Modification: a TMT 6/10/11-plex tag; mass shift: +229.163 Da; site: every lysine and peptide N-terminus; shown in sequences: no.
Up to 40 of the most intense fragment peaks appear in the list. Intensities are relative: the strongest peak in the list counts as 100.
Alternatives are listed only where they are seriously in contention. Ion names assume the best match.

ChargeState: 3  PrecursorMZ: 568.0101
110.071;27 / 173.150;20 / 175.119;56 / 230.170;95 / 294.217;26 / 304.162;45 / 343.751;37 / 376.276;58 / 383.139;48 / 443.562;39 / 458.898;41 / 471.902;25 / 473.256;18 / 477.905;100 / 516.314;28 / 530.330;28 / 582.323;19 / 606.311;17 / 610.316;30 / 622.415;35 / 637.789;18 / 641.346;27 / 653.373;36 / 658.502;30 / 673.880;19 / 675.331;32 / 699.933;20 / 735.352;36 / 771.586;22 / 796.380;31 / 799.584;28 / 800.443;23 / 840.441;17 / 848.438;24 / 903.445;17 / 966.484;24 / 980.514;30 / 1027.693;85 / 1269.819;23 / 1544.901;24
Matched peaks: y1 +R 175.119, y2 +E 304.162, y5 +LEE 675.331, y7 +LD 903.445, b1++ +K 294.217, b2++ +V 343.751, b3 +I 799.584, b5 +LD 1027.693, b7 +LE 1269.819, b8++ +E 699.933, a2 658.502, a3 771.586, intact tag 230.170
Rank 1: KVILDLEEER [secure, 99%]
Monoisotopic mass: 1701.0078 Da
Matched intensity: 38%
Cleavages seen: 7 of 9
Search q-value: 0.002
Observed mass: 1701.008 Da
Residues whose order the peaks leave open: L4-D5, L6-E7

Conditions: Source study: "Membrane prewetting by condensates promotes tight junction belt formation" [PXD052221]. Sample: Canis lupus familiaris. Time-resolved APEX2 proximity proteomics of ZO-1 in MDCK-II cells after a calcium switch, to follow how tight junction composition changes during belt assembly. Samples are compared with the calcium-depleted state (time zero) using TMT10plex labelling. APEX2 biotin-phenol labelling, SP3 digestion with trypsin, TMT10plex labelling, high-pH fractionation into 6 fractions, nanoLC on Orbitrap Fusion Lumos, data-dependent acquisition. Experimental condition: strain: MDCK-II. The digestion used trypsin. MS/MS acquired on Orbitrap Fusion Lumos.